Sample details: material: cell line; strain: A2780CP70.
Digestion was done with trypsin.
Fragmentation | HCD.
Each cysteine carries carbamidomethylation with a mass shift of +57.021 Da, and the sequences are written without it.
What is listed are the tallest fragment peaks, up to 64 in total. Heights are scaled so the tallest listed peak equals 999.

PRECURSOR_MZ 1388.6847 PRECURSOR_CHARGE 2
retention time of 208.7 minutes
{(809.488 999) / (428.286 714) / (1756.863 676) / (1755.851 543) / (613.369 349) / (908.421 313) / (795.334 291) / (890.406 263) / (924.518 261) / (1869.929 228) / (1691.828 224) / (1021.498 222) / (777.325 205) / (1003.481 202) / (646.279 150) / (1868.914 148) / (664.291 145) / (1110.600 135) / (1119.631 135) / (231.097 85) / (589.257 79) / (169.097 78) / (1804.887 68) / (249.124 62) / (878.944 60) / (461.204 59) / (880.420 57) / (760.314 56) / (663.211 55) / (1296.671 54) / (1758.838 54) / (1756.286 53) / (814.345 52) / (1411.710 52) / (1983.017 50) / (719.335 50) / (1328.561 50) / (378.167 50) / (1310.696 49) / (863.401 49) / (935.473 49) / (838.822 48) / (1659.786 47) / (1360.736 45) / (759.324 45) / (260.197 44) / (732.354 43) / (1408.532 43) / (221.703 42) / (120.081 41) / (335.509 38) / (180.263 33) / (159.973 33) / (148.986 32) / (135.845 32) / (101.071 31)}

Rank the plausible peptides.
TEFTQGMILPTM[+15.9949]NGESVDPVGQPALK (prob. 0.99)

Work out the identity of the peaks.
imm(Q) 101.07
imm(F) 120.08
int. PA 169.10
b2 231.10
int. FT 249.12
y2 260.20
b3 378.17
y4 428.29
b4-H2O 461.20
b5-H2O 589.26
y6 613.37
b6-H2O 646.28
b6 664.29
b7-H2O 777.33
b7 795.33
y8 809.49
a8 880.42
b8-H2O 890.41
b8 908.42
y9 924.52
b9-H2O 1003.48
b9 1021.50
y11 1110.60
y13 1296.67
y17 1755.85
y17+i 1756.86
y18 1868.91
y18+i 1869.93

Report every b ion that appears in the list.
b2, b3, b6, b7, b8 and b9.

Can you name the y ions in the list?
y2, y4, y6, y8, y9, y11, y13, y17 and y18.